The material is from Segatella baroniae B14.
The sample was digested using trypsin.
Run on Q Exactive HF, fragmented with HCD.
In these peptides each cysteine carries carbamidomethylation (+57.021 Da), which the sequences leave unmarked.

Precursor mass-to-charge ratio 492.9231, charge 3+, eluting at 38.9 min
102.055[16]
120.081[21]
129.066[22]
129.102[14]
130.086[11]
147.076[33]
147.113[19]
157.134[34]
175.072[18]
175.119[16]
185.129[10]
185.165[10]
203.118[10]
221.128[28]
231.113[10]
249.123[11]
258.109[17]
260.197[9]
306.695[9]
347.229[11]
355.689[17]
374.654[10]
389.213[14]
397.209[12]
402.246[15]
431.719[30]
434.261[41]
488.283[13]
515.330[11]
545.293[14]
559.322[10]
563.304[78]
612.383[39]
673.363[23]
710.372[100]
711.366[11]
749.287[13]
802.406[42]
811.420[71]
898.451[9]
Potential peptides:
#1 QQNHEEVPIVQR, highly likely
Molecular formula: C62H101N21O21; Monoisotopic mass: 1475.7481 Da; Precursor mass error: -0.4 ppm; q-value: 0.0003; Protein: Glycoside hydrolase, family 28 (PBR_0441, D8DUG1); Position in protein: 184-195; Order not shown by the fragments: Q1-V7, V10-Q11
Peak assignments:
- imm(E), 102.055
- y1, 175.119
- y5++, 306.695
- b6-H2O++, 374.654
- y3, 402.246
- y4, 515.330
- y9-NH3++, 545.293
- y5, 612.383
- b6-NH3, 749.287
Further peaks fit a co-eluting peptide: SSTFESSIK [z=2] - y1 147.113, b2 175.072, y2 260.197, y3 347.229, y4 434.261, y5 563.304, y6 710.372, y7 811.420, y8 898.451